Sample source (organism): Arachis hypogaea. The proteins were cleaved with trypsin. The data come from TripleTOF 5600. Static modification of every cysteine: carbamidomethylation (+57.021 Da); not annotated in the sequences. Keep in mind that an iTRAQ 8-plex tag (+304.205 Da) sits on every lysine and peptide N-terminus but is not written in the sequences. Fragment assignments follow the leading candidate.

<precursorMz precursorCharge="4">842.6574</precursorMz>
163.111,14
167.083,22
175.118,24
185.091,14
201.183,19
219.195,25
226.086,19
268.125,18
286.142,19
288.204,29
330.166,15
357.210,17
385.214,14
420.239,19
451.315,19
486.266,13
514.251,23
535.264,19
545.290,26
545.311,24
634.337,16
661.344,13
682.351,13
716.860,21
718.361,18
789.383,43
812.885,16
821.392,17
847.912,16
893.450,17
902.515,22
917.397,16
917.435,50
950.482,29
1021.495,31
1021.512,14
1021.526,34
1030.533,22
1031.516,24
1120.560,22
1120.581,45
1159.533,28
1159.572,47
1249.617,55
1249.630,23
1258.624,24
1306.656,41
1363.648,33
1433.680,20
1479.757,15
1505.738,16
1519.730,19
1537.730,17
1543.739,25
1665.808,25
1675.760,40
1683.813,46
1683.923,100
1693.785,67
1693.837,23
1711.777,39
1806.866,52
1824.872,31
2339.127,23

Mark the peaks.
m/z 175.118: y1
m/z 288.204: y2
m/z 545.311: y4
m/z 789.383: y6
m/z 917.435: y7
m/z 1030.533: y8
m/z 1159.572: y9
m/z 1258.624: y10
m/z 1543.739: y13
m/z 1031.516: y19++
m/z 893.450: b5
m/z 950.482: b6
m/z 1021.526: b7
m/z 1120.581: b8
m/z 1249.630: b9
m/z 1306.656: b10
m/z 682.351: b11++
m/z 1537.730: b13
m/z 812.885: b14++
m/z 1711.777: b15
m/z 1824.872: b16
m/z 1433.680: b12-NH3
m/z 716.860: b12-H2O++
m/z 1519.730: b13-H2O
m/z 1693.785: b15-H2O
m/z 1806.866: b16-H2O
m/z 1683.813: a15
m/z 167.083: int(PS-H2O)
m/z 185.091: int(PS)
m/z 286.142: int(VEG)
m/z 330.166: int(TVE)
m/z 514.251: int(PSTVE)

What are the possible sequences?
RSESEGAVEGGSSSSIPSTVEIQEDQELR
ID confidence: 99%
Close rivals: nothing close

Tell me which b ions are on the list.
b5, b6, b7, b8, b9, b10, b11, b13, b14, b15 and b16.

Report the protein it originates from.
Peroxisomal membrane protein PEX14 (Ahy_B01g054842, A0A445AUI3), residues 463 to 491.

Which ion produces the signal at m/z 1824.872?
The ion at m/z 1824.872 is b16, corresponding to the first 16 residues (RSESEGAVEGGSSSSI), charge 1+.